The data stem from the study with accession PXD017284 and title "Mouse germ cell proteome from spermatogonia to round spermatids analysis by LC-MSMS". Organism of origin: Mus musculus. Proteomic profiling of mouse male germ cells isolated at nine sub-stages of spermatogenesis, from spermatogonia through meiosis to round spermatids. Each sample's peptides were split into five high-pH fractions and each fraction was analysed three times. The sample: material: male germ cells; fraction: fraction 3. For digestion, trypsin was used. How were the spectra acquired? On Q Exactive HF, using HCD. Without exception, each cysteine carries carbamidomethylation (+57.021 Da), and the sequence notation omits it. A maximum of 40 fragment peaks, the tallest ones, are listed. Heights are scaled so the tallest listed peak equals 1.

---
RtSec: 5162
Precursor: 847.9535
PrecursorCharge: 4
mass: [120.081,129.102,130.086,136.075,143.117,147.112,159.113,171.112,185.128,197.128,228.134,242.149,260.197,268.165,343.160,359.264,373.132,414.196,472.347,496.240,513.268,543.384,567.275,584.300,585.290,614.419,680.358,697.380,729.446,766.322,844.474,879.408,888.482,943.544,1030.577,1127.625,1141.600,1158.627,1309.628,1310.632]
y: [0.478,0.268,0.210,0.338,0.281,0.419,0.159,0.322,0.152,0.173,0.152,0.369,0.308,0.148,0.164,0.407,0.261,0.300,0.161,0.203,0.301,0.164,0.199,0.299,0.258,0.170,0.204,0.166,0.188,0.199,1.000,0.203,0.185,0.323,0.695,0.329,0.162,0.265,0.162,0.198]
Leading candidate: VADNLAIQLTTVTEDKYEILQSVDDAAIVIK
Chance of being right: 0.99
Share of listed intensity explained: 77%; Bond coverage: 15 of 30; Source protein: Interleukin enhancer-binding factor 3 (Ilf3, Q9Z1X4); Protein positions: 128-158; Residues whose order the peaks leave open: V1-A2, D3-L5, Q8-L20
Ion assignments: 129.102 is y1-H2O; 130.086 is y1-NH3; 136.075 is immonium Y; 143.117 is a2; 147.112 is y1; 171.112 is b2; 185.128 is internal LA; 228.134 is internal NL; 242.149 is internal IQ; 260.197 is y2; 343.160 is internal DNL; 359.264 is y3; 373.132 is internal DDAA; 414.196 is internal ADNL; 472.347 is y4; 496.240 is b5-NH3; 513.268 is b5; 543.384 is y5; 567.275 is b6-NH3; 584.300 is b6; 614.419 is y6; 680.358 is b7-NH3; 697.380 is b7; 729.446 is y7; 844.474 is y8; 943.544 is y9; 1030.577 is y10; 1141.600 is y11-NH3; 1158.627 is y11